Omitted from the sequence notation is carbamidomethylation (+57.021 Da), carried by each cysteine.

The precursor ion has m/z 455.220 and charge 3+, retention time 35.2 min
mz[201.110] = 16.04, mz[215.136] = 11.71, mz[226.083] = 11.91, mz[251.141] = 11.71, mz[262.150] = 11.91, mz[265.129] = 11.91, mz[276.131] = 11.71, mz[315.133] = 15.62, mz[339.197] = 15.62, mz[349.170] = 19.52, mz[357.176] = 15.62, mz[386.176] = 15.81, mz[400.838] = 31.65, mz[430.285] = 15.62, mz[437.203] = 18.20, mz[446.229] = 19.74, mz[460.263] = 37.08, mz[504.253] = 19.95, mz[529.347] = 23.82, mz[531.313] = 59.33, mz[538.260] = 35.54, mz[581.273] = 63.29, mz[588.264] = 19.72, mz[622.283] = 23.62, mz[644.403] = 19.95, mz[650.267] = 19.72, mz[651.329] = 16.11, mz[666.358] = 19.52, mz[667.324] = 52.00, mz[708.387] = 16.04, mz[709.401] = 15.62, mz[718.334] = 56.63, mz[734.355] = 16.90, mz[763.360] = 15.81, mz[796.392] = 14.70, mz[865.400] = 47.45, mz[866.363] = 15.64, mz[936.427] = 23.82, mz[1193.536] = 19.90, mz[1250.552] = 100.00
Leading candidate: IGEQAFHTMSSR (confident, 99%)
Mods: none; Monoisotopic mass: 1362.6350 Da; Bonds covered: 7 of 11; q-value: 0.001; Precursor neutral mass: 1362.638 Da; Order not fixed by the main ion series: E3-Q4, T8-S10, S11-R12
Marked peaks:
262.150,y2
581.273,y5
718.334,y6
865.400,y7
936.427,y8
1193.536,y10
1250.552,y11
588.264,y10-H2O 2+

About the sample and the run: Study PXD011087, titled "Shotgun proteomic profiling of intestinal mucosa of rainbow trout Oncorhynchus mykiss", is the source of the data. The analysed material came from Oncorhynchus mykiss. The sample: material: posterior intestinal mucosa; treatment: Yersinia ruckeri biotype 2 (A7959-11) bath exposure; time: 3 days post exposure; extract: FASP tryptic digest. Cleaved with trypsin. Instrument = TripleTOF 5600.